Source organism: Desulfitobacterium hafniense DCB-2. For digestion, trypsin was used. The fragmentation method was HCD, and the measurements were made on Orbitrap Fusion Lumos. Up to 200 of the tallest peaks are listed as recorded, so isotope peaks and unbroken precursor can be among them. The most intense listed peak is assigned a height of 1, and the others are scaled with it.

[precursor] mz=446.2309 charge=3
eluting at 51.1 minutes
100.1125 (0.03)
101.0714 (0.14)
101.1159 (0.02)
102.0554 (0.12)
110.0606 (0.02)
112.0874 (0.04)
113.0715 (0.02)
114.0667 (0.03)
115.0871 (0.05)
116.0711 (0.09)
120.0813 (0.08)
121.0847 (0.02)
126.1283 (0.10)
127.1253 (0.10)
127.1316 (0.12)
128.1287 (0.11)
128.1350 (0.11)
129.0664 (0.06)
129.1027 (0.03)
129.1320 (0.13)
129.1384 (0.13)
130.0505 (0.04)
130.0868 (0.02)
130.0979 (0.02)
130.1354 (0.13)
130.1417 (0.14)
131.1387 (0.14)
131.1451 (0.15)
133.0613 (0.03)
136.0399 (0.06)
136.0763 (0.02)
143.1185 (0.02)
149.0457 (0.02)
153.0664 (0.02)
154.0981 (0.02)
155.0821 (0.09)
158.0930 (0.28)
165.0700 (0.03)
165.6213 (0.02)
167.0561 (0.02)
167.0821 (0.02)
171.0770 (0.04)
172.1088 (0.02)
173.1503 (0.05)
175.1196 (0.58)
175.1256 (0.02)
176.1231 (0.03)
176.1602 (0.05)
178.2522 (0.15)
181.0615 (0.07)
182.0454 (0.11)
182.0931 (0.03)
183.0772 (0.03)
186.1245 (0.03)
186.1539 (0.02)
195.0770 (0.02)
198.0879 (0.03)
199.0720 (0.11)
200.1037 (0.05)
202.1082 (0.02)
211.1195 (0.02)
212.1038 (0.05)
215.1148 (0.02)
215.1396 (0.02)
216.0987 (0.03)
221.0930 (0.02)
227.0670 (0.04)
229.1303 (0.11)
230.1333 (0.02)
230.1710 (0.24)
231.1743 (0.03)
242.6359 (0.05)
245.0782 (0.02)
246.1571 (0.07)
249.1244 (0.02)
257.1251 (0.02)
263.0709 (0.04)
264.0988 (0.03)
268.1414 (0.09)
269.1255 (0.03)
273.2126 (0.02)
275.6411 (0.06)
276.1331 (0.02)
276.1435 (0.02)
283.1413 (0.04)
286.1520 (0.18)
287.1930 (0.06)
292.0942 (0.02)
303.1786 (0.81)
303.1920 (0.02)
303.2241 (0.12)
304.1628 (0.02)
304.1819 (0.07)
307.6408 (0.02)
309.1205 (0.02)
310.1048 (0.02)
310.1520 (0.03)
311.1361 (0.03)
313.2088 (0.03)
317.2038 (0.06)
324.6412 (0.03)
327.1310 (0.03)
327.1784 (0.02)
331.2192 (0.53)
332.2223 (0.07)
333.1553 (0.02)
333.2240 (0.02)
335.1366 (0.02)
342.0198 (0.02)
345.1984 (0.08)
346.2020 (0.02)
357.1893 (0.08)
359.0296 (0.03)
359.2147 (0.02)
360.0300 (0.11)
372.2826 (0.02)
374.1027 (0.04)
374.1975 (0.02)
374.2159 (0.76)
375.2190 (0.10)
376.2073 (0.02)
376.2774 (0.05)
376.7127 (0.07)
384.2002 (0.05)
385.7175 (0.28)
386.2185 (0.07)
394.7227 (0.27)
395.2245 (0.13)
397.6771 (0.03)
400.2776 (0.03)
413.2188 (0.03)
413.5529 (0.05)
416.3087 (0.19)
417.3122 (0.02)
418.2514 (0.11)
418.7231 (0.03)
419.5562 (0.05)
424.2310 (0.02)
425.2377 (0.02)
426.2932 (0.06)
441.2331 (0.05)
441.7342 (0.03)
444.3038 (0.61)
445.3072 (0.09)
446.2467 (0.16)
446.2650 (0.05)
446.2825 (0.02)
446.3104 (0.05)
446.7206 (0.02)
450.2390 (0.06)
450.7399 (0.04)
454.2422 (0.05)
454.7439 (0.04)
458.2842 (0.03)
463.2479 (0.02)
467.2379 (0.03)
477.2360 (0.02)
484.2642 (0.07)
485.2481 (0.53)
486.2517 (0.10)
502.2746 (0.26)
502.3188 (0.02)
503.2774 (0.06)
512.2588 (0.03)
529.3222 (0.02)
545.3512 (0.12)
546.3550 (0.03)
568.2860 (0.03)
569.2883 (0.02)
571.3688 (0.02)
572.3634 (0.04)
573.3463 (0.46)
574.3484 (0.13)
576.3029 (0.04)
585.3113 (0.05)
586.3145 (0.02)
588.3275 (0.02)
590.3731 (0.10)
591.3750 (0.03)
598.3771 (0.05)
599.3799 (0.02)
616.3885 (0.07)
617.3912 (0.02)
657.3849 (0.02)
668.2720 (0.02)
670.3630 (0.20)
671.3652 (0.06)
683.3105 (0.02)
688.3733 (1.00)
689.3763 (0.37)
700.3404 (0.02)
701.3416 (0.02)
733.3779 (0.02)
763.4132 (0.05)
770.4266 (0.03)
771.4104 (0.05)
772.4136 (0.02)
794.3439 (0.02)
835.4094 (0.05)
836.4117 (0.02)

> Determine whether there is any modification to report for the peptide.
Affirmative: a TMT 6/10/11-plex tag on the N-terminus and oxidation on M5.

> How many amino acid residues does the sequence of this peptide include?
It has 10 residues.

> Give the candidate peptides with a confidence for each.
[+229.1629]-TLEDM[+15.9949]QAGAR
Assignment confidence: 99%

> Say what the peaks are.
imm Q at 101.07 | imm E at 102.06 | imm R-NH3 at 112.09 | reporter ion at 126.13 | reporter ion at 127.13 | reporter ion at 127.13 | reporter ion at 128.13 | reporter ion at 128.14 | internal-AG at 129.07 | reporter ion at 129.13 | reporter ion at 129.14 | reporter ion at 130.14 | reporter ion at 130.14 | reporter ion at 131.14 | reporter ion at 131.15 | y1-NH3 at 158.09 | internal-QA-CO at 172.11 | y1 at 175.12 | y1 iso1 at 176.12 | internal-QA at 200.10 | internal-ED-H2O at 227.07 | y2-NH3 at 229.13 | y2-NH3 iso1 at 230.13 | tag ion at 230.17 | tag ion iso1 at 231.17 | internal-ED at 245.08 | y2 at 246.16 | internal-QAG at 257.13 | internal-DM[+15.9949] at 263.07 | y3-NH3 at 286.15 | y3 at 303.18 | a1 at 303.22 | b1 at 331.22 | b1 iso1 at 332.22 | b1 iso2 at 333.22 | y4-NH3 at 357.19 | y4 at 374.22 | y4 iso1 at 375.22 | a2 at 416.31 | a2 iso1 at 417.31 | b2-H2O at 426.29 | b2 at 444.30 | b2 iso1 at 445.31 | y5-NH3 at 485.25 | y5-NH3 iso1 at 486.25 | y5 at 502.27 | y5 iso1 at 503.28 | a3 at 545.35 | a3 iso1 at 546.36 | b3 at 573.35 | b3 iso1 at 574.35 | y6-CH4SO at 585.31 | y6-CH4SO iso1 at 586.31 | b4-H2O at 670.36 | b4-H2O iso1 at 671.37 | b4 at 688.37 | b4 iso1 at 689.38 | y7-CH4SO at 700.34 | y7-CH4SO iso1 at 701.34 | b5-CH4SO at 771.41 | b5-CH4SO iso1 at 772.41 | b5 at 835.41 | b5 iso1 at 836.41

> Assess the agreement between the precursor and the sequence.
Taking 446.2291 as the calculated m/z, the error equals +4.0 ppm.